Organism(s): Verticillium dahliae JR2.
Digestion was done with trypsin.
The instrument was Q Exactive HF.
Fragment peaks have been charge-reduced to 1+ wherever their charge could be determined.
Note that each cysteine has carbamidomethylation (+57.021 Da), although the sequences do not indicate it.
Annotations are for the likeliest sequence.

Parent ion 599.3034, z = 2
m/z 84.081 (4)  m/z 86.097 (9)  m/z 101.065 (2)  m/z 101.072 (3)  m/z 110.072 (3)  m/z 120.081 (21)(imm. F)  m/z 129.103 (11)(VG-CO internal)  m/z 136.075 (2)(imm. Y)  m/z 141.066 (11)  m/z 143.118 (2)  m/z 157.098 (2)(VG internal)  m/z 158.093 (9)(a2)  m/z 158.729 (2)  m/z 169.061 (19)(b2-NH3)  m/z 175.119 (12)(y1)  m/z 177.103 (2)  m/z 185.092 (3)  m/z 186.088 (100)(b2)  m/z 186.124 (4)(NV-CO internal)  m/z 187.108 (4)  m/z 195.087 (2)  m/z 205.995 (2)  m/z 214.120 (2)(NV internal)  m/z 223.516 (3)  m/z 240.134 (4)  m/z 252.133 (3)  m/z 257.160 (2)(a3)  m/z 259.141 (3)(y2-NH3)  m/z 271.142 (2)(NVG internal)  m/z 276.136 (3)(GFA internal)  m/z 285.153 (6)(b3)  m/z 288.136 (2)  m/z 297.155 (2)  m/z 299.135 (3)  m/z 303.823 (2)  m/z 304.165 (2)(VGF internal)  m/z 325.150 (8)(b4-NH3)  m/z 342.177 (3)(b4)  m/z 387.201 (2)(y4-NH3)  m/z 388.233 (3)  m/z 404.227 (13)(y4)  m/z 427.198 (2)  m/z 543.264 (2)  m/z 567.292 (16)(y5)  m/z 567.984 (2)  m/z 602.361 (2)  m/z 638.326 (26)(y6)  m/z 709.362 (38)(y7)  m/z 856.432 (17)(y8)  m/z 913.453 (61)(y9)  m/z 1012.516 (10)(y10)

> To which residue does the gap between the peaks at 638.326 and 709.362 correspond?
The observed gap, 71.036, agrees with the residue mass of alanine (A), 71.037.

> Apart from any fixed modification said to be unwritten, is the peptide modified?
No, nothing to report.

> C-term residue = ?
Residue: arginine (R).

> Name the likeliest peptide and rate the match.
ANVGFAAYGATR
Probability: 99%
Could also be: -

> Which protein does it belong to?
Uncharacterized protein (BJF96_g8375, A0A2J8FEZ9), residues 166 to 177; the same sequence is also encoded elsewhere (other genes: 1).

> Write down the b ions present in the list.
b2, b3 and b4.

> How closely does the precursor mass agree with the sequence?
Compared with the calculated m/z (599.3042), the error amounts to -1.3 ppm.

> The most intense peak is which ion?
m/z 186.088 corresponds to b2, i.e. the first 2 residues (AN), charge 1+.